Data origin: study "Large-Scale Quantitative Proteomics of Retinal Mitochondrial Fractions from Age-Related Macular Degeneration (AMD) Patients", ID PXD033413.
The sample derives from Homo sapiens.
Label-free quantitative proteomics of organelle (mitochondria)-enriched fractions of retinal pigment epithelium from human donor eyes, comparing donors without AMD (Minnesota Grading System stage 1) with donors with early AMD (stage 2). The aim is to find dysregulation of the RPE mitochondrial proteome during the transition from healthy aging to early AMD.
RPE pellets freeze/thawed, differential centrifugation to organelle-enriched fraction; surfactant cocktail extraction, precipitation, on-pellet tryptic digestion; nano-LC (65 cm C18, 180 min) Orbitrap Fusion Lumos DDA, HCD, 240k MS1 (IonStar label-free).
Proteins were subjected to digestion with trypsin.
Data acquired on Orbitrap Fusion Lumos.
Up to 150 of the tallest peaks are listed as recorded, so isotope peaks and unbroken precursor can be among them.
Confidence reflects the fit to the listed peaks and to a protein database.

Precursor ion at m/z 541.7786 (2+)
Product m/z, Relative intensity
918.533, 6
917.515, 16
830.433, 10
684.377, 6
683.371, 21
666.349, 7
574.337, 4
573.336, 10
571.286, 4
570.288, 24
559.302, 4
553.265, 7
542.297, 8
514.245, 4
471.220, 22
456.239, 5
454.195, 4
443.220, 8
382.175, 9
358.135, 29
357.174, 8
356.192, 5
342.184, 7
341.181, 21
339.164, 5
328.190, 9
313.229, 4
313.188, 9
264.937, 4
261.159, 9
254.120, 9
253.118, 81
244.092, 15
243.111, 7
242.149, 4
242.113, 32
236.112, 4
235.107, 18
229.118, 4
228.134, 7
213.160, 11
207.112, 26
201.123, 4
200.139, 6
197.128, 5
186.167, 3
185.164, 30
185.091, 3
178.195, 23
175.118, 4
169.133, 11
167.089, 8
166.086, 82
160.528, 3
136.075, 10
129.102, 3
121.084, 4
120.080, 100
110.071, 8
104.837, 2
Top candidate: LVDQNIFSF (prob. 0.99)
Mods: none
Chemical formula: C51H75N11O15
Theoretical neutral mass: 1081.5444 Da
Share of listed intensity explained: 67%
Bond coverage: 7 of 8
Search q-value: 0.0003
From protein: Cathepsin D (CTSD, P07339)
Species: Homo sapiens
Observed mass: 1081.543 Da
Cleavage: one end was not made by the enzyme
Matched peaks:
y1: 166.09
y2: 253.12
b2: 213.16
b3: 328.19
b4: 456.24
b5: 570.29
b6: 683.37
b7: 830.43
y2-H2O: 235.11
y3-H2O: 382.18
b5-NH3: 553.27
b6-NH3: 666.35
a2: 185.16
int NI-CO: 200.14
int NI: 228.13
int DQ: 244.09
int IF: 261.16
int QNI: 356.19
int DQN: 358.14
int DQNI: 471.22
Imm-F: 120.08
Imm-F 13C: 121.08
y1 13C: 167.09
a2 13C: 186.17
y2-H2O 13C: 236.11
y2 13C: 254.12
b5 13C: 571.29
b6 13C: 684.38